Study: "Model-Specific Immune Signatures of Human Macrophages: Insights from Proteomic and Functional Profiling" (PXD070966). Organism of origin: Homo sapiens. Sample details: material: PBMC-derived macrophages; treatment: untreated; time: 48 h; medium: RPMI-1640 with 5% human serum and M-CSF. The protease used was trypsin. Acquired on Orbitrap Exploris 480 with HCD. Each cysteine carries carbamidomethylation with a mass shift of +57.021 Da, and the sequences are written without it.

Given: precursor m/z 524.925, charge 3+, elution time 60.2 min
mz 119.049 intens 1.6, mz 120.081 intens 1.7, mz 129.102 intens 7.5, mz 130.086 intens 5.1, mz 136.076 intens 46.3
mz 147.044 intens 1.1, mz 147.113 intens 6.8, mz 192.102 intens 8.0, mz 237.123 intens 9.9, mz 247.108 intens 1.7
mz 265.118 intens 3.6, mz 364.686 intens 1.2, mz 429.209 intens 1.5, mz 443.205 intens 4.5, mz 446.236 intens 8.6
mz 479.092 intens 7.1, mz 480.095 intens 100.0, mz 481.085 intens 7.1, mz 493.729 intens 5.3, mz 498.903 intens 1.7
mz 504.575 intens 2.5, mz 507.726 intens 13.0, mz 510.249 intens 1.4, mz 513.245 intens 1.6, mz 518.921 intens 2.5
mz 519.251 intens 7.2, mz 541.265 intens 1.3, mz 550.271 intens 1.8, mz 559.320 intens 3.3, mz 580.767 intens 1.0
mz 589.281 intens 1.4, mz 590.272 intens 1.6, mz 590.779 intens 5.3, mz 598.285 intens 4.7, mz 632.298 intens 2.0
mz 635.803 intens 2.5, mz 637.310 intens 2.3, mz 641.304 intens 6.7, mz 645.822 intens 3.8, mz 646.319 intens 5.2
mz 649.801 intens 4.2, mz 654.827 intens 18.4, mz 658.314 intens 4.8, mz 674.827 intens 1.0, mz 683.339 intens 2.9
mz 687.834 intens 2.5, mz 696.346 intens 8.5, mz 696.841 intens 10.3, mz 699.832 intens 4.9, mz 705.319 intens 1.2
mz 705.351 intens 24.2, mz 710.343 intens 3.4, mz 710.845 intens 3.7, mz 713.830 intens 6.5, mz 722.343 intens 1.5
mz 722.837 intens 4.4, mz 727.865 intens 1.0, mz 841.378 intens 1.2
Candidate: YTLNILEEIGGGQK with a calcium ion in place of two protons (+37.947 Da) (unlocalised)
How sure: probable
Other candidates: none
Protein: Plastin-2 (LCP1, P13796) | Residues: 502-515 | Observed mass: 1571.753 Da
Peaks accounted for:
mz 119.049 intens 1.6 (?), mz 120.081 intens 1.7 (?), mz 129.102 intens 7.5 (y1-H2O+), mz 130.086 intens 5.1 (y1-NH3+), mz 136.076 intens 46.3 (imm(Y))
mz 147.044 intens 1.1 (?), mz 147.113 intens 6.8 (y1+), mz 192.102 intens 8.0 (?), mz 237.123 intens 9.9 (a2+), mz 247.108 intens 1.7 (b2-H2O+)
mz 265.118 intens 3.6 (b2+), mz 364.686 intens 1.2 (?), mz 429.209 intens 1.5 (y5-NH3+), mz 443.205 intens 4.5 (?), mz 446.236 intens 8.6 (y5+)
mz 479.092 intens 7.1 (?), mz 480.095 intens 100.0 (?), mz 481.085 intens 7.1 (?), mz 493.729 intens 5.3 (?), mz 498.903 intens 1.7 (?)
mz 504.575 intens 2.5 (?), mz 507.726 intens 13.0 (?), mz 510.249 intens 1.4 (?), mz 513.245 intens 1.6 (?), mz 518.921 intens 2.5 (parent-H2O+++)
mz 519.251 intens 7.2 (parent-NH3+++), mz 541.265 intens 1.3 (y10++), mz 550.271 intens 1.8 (?), mz 559.320 intens 3.3 (y6+), mz 580.767 intens 1.0 (?)
mz 589.281 intens 1.4 (y11-H2O++), mz 590.272 intens 1.6 (?), mz 590.779 intens 5.3 (?), mz 598.285 intens 4.7 (y11++), mz 632.298 intens 2.0 (?)
mz 635.803 intens 2.5 (?), mz 637.310 intens 2.3 (?), mz 641.304 intens 6.7 (?), mz 645.822 intens 3.8 (y12-H2O++), mz 646.319 intens 5.2 (y12-NH3++)
mz 649.801 intens 4.2 (?), mz 654.827 intens 18.4 (y12++), mz 658.314 intens 4.8 (?), mz 674.827 intens 1.0 (?), mz 683.339 intens 2.9 (?)
mz 687.834 intens 2.5 (?), mz 696.346 intens 8.5 (y13-H2O++), mz 696.841 intens 10.3 (y13-NH3++), mz 699.832 intens 4.9 (?), mz 705.319 intens 1.2 (?)
mz 705.351 intens 24.2 (y13++), mz 710.343 intens 3.4 (?), mz 710.845 intens 3.7 (?), mz 713.830 intens 6.5 (?), mz 722.343 intens 1.5 (?)
mz 722.837 intens 4.4 (?), mz 727.865 intens 1.0 (?), mz 841.378 intens 1.2 (?)